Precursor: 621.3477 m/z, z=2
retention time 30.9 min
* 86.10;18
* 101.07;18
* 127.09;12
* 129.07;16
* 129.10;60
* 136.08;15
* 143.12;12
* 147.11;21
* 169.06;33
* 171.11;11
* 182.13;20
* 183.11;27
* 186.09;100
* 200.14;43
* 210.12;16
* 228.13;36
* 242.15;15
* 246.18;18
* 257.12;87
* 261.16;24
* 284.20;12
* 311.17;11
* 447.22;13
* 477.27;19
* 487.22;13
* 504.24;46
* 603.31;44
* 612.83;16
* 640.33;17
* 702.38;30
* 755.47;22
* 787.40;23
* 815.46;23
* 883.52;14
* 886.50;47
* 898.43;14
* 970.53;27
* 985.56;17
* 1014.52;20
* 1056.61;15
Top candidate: GQAVALVVGADNK
Est. probability: 99%
Other candidates: nothing close
Modified residues: none
Chemical formula: C53H92N16O18
Precursor error: +2.7 ppm
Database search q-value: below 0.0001
Identified fragments: 86.10 [imm(L/I)]; 101.07 [imm(Q)]; 129.07 [int. GA]; 129.10 [y1-H2O]; 143.12 [int. AV-CO]; 147.11 [y1]; 169.06 [b2-NH3]; 171.11 [int. AV]; 186.09 [b2]; 228.13 [int. VGA]; 242.15 [int. AVA]; 257.12 [b3]; 261.16 [y2]; 284.20 [int. VAL]; 447.22 [y4]; 487.22 [y5-NH3]; 504.24 [y5]; 603.31 [y6]; 612.83 [precursor-NH3^2+]; 702.38 [y7]; 815.46 [y8]; 886.50 [y9]; 985.56 [y10]; 1056.61 [y11]

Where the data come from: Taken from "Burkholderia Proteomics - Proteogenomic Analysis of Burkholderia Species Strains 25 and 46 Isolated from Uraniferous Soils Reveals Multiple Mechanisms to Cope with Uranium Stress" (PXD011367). This sample is of Burkholderia sp. H5.7(2011) origin. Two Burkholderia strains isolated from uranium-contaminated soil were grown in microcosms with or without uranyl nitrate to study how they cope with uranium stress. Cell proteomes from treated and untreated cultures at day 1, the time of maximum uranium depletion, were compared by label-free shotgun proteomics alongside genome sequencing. Protease for the digest: trypsin. For these measurements the instrument was Q Exactive.